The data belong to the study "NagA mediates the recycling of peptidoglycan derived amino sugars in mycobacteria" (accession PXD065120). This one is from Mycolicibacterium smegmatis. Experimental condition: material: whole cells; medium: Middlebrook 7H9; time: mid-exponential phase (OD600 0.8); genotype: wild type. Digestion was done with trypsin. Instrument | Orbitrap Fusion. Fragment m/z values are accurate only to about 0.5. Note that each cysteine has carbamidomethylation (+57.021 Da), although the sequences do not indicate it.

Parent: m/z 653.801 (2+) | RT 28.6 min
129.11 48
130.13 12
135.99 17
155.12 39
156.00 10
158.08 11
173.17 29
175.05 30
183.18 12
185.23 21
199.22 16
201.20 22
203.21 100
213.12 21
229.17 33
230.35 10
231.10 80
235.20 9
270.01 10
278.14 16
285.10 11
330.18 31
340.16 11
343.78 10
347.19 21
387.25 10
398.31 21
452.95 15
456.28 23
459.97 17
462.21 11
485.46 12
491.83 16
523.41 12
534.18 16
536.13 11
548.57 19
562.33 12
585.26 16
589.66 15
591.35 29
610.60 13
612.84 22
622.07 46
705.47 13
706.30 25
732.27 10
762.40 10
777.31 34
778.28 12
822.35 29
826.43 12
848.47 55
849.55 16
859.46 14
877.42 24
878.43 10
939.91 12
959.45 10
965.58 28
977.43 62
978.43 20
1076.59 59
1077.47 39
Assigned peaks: 203.21 = a2+, 231.10 = b2+, 977.43 = y9+, 1076.59 = y10+, 848.47 = y8+, 1077.47 = y10+ M+1, 777.31 = y7+, 229.17 = y2-NH3+, 330.18 = b3+, 175.05 = y1+, 591.35 = y5+, 706.30 = y6+, 213.12 = b2-H2O+, 347.19 = y3+, 978.43 = y9+ M+1, 849.55 = y8+ M+1, 778.28 = y7+ M+1, 462.21 = y4+, 158.08 = y1-NH3+, 959.45 = y9-H2O+
Putative peptide: VMVEAADEDTAR
Probability correct: 99%
Other candidates: none
Modified residues: none
Elemental formula: C52H87N15O22S
Calculated monoisotopic mass: 1305.5871 Da
Intensity explained: 48%
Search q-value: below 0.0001
From protein: Phosphoglucosamine mutase (glmM, A0QSQ1)
Taxon: Mycolicibacterium smegmatis
Neutral mass: 1305.587 Da
Residues whose order the peaks leave open: V1-M2, T10-A11